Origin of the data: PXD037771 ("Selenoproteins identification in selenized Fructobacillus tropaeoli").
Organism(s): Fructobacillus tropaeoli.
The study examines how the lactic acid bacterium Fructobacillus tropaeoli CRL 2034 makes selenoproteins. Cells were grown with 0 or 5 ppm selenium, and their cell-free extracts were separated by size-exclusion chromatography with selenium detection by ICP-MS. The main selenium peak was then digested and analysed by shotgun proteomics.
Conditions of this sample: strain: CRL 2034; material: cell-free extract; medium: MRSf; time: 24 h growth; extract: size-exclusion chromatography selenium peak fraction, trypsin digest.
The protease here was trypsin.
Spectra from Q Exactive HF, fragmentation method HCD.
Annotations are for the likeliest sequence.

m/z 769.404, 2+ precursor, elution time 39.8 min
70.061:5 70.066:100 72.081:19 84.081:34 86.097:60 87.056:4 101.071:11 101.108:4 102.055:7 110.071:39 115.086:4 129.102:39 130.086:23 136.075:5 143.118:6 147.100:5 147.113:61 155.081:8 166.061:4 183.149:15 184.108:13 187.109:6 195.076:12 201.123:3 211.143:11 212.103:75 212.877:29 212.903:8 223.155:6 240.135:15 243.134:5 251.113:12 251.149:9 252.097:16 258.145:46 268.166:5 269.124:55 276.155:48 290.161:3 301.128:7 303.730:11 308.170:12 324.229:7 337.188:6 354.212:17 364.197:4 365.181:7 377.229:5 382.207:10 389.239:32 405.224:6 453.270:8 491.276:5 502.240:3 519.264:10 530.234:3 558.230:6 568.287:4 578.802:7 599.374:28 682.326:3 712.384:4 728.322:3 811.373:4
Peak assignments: y1 (147.113) | y2 (276.155) | y3 (389.239) | y5 (599.374) | y9^2+ (578.802) | y12^2+ (712.384) | b2 (212.103) | b3 (269.124) | b4 (382.207) | b5 (519.264) | b6 (682.326) | b7 (811.373) | y1-18 (129.102) | y1-17 (130.086) | y2-18 (258.145) | b2-17 (195.076) | b3-18 (251.113) | b3-17 (252.097) | b4-18 (364.197) | b4-17 (365.181) | b5-17 (502.240) | a1 (87.056) | a2 (184.108) | a4 (354.212) | internal PG (155.081) | internal PL-28 (183.149) | internal PL (211.143) | internal IH-28 (223.155) | internal LE (243.134) | internal IH (251.149) | internal PGI (268.166) | internal HY (301.128) | internal GIH (308.170) | internal PLL (324.229) | internal PGIH (405.224) | internal PLLE (453.270) | internal HYEQ (558.230) | internal PGIHY (568.287) | immonium P (70.066) | immonium K-17 (84.081) | immonium L/I (86.097) | immonium Q (101.071) | immonium K (101.108) | immonium E (102.055) | immonium H (110.071) | immonium Y (136.075)
Likeliest peptide: NPGIHYEQPLLEK
Chance of being right: 99%
Formula: C70H108N18O21
Monoisotopic mass: 1536.7936 Da
Share of listed intensity explained: 86%
Protein match: UDP-N-acetylmuramoylalanine--D-glutamate ligase (murD, A0ABM9MP43)
Position in protein: 77-89
Protein's organism: Fructobacillus tropaeoli
Observed mass: 1536.793 Da